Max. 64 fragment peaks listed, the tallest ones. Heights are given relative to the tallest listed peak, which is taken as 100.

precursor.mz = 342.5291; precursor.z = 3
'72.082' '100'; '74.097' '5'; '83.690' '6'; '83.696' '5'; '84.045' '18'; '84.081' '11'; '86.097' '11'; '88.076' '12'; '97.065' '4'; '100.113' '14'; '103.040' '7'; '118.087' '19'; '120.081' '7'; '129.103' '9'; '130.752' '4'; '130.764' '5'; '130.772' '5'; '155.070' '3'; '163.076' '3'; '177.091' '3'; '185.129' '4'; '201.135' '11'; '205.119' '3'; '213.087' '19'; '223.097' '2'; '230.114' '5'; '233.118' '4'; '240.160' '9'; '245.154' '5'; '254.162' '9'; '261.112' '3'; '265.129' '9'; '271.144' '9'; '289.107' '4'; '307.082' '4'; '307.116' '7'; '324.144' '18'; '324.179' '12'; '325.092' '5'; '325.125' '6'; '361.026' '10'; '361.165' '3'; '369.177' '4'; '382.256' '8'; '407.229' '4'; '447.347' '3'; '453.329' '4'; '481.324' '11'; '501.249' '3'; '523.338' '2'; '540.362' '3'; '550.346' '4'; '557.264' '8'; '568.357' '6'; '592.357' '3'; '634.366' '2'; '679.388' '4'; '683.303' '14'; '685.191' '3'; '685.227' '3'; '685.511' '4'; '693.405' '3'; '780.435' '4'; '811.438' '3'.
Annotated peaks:
mz,ion
72.082,V immonium
84.045,Q-NH3 immonium
84.081,K-NH3 immonium
118.087,y1
205.119,y2
254.162,b2
382.256,b3
453.329,a4
481.324,b4
693.405,b6
Sequence: RPKVPDQSV
Assignment confidence: 99%
Molecular formula: C44H76N14O14
Precursor error: -1.0 ppm
Explained intensity: 36%
Bond coverage: 6 of 8
Source protein: Arrestin domain-containing protein 4 (ARRDC4, Q8NCT1)
Protein's organism: Homo sapiens

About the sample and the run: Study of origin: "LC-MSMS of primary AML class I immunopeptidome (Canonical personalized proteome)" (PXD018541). The sample analysed here came from Homo sapiens. The study sought tumor-specific antigens for an anti-leukemia vaccine by deep profiling of MHC class I-presented peptides from primary acute myeloid leukemia samples of 19 patients. Immunopeptidomes were searched against personalized canonical proteomes derived from each patient's RNA sequencing. One patient sample was expanded as a xenograft tumor in immunodeficient mice. Prep note: protease digestion skipped. The experiment used Q Exactive HF as its mass spectrometer.